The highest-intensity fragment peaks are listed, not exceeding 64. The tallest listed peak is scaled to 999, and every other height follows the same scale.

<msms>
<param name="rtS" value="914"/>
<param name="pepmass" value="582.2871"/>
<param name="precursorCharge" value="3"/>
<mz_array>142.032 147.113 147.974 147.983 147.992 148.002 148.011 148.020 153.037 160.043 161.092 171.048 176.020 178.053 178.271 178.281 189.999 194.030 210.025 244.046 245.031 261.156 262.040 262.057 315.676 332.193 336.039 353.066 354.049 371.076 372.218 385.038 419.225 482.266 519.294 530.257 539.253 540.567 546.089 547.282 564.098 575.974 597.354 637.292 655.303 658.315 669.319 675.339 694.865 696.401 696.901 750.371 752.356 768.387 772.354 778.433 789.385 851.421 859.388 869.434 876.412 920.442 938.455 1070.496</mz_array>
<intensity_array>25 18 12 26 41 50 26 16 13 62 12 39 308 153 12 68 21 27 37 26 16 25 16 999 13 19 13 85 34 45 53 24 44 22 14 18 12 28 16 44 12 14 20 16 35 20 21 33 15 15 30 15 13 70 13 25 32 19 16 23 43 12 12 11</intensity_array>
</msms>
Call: VTSHTELTSNQQSANK 0.99
Mods: none | Chemical formula: C70H117N23O29 | Calculated mass: 1743.8388 Da | Share of listed intensity explained: 17% | Backbone bonds with an ion: 10 of 15 | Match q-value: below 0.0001 | Source protein: Adenomatous polyposis coli protein (APC, P25054) | Position in protein: 1894-1909 | Species: Homo sapiens | Observed mass: 1743.839 Da
Peak identities:
| m/z | ion |
|---|---|
| 147.113 | y1 |
| 261.156 | y2 |
| 332.193 | y3 |
| 419.225 | y4 |
| 530.257 | y5-NH3 |
| 547.282 | y5 |
| 637.292 | b6-H2O |
| 655.303 | b6 |
| 658.315 | y6-NH3 |
| 675.339 | y6 |
| 750.371 | b7-H2O |
| 768.387 | b7 |
| 772.354 | y7-NH3 |
| 789.385 | y7 |
| 851.421 | b8-H2O |
| 859.388 | y8-NH3 |
| 869.434 | b8 |
| 876.412 | y8 |
| 938.455 | b9-H2O |
| 1070.496 | b10 |

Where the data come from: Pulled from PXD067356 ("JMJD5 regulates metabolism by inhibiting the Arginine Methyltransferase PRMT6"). The study's record names Homo sapiens and Mus musculus. Peptides were generated by digestion with trypsin. MS2 spectra: HCD, acquired on Orbitrap Fusion Lumos.